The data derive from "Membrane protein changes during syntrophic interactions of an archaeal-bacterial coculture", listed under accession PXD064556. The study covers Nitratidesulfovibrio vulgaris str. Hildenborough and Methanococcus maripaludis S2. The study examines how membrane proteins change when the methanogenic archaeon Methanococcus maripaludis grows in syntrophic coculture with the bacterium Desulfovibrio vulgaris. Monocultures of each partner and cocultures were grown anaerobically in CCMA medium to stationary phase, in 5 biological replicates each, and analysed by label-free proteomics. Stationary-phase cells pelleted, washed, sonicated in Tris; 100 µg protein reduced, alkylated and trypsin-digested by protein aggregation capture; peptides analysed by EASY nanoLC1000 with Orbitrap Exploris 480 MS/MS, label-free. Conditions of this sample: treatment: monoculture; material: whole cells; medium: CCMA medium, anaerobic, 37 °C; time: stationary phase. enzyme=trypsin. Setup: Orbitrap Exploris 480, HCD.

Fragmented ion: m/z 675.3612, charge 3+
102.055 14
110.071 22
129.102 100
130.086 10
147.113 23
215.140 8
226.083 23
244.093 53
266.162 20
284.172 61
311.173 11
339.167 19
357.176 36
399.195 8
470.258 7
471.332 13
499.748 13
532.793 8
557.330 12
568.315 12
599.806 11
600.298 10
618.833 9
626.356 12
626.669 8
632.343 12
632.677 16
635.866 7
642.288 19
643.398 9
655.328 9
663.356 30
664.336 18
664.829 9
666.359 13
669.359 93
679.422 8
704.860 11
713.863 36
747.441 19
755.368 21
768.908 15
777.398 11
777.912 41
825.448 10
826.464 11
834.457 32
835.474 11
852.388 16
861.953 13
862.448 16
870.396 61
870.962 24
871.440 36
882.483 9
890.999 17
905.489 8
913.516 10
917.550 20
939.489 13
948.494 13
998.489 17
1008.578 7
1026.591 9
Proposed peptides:
  ENLLKVESLKDLNEDHK (0.99)
Modifications: none; Elemental formula: C87H146N24O31; Intensity explained: 78%; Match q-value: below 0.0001; Protein's organism: Methanococcus maripaludis; Stretches of unproven order: N13-E14
Peak labels:
| m/z | ion |
|---|---|
| 102.055 | a1+ |
| 110.071 | Imm-H |
| 129.102 | y1-H2O+ |
| 130.086 | y1-NH3+ |
| 147.113 | y1+ |
| 226.083 | b2-H2O+ |
| 244.093 | b2+ |
| 266.162 | y2-H2O+ |
| 284.172 | y2+ |
| 339.167 | b3-H2O+ |
| 357.176 | b3+ |
| 399.195 | y3+ |
| 470.258 | b4+ |
| 499.748 | y8++ |
| 599.806 | y10++ |
| 626.356 | b11-H2O++ |
| 632.343 | y16+++ |
| 632.677 | y16+++ iso1 |
| 642.288 | y5+ |
| 655.328 | y11-H2O++ |
| 664.336 | y11++ |
| 669.359 | parent-H2O+++ |
| 679.422 | b6-H2O+ |
| 704.860 | y12-H2O++ |
| 713.863 | y12++ |
| 755.368 | y6+ |
| 768.908 | y13-H2O++ |
| 777.912 | y13++ |
| 825.448 | y14-H2O++ |
| 826.464 | b7+ |
| 834.457 | y14++ |
| 852.388 | y7-H2O+ |
| 861.953 | b15-H2O++ |
| 862.448 | b15-NH3++ |
| 870.396 | y7+ |
| 870.962 | b15++ |
| 882.483 | y15-NH3++ |
| 890.999 | y15++ |
| 913.516 | b8+ |
| 939.489 | b16++ |
| 998.489 | y8+ |
| 1008.578 | b9-H2O+ |
| 1026.591 | b9+ |